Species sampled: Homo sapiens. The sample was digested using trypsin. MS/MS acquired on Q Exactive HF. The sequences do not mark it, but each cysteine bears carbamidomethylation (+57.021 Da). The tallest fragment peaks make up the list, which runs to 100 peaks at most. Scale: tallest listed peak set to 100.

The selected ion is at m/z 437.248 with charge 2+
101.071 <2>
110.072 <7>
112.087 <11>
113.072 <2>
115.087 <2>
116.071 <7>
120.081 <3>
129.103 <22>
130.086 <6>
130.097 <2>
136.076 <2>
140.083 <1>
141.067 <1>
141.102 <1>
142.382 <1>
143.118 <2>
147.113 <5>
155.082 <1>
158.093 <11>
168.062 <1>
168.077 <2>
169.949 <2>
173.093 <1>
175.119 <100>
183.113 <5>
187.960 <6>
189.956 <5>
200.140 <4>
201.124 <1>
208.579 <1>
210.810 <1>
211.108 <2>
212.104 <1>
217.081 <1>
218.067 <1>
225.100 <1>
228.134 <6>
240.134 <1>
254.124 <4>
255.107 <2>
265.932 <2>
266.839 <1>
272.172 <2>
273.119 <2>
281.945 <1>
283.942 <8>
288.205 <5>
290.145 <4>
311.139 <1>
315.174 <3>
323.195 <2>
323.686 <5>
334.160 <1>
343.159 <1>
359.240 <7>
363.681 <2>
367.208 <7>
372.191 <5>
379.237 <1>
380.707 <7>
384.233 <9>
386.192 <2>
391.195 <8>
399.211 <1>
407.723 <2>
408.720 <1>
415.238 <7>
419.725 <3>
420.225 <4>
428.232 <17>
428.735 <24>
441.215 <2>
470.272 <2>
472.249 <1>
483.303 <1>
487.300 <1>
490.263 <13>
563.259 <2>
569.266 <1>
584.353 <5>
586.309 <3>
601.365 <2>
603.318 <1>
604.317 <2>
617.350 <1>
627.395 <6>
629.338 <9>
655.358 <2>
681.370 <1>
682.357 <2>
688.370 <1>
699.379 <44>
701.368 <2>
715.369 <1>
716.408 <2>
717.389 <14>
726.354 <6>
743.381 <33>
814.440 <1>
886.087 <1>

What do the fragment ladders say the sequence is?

Precursor record: m/z 437.248 | charge 2+ | neutral mass 872.481 Da.

y series, read from the C-terminus, beginning at water plus a proton (19.018):
y1 175.119: +156.101 = R
y2 290.145: +115.026 = D
y3 391.195: +101.050 = T
y4 490.263: +99.068 = V
What remains between the final y ion and the whole peptide (MH+)? 383.23 = an unread stretch

Beginning at a proton (1.007), read the b ions from the N-terminus:
b2 228.134: +227.127 = perhaps A + R, or L/I + N, or Q + V (order unknown)
b3 384.233: +156.099 = R
b4 483.303: +99.070 = V
b5 584.353: +101.050 = T
b6 699.379: +115.026 = D
MH+ less water exceeds the last b ion by 156.10, corresponding to R

These singly charged ions give only part of the sequence: [227.127 Da]RVTDR.

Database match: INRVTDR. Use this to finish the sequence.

IN accounts for the 227.127 gap (calc. 227.127).
Whole peptide: calculated 872.483 Da, measured 872.481.

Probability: 0.99
Peak labels:
112.087,immonium R-NH3
158.093,y1-NH3+
175.119,y1+
183.113,VT-H2O internal
200.140,a2+
201.124,VT internal
211.108,b2-NH3+
217.081,TD internal
228.134,b2+
273.119,y2-NH3+
290.145,y2+
315.174,y5-NH3++
323.686,y5++
367.208,b3-NH3+
372.191,y6-NH3++
380.707,y6++
384.233,b3+
391.195,y3+
428.735,prec-NH3++
472.249,y4-H2O+
483.303,b4+
490.263,y4+
584.353,b5+
629.338,y5-NH3+
681.370,b6-H2O+
682.357,b6-NH3+
699.379,b6+
743.381,y6-NH3+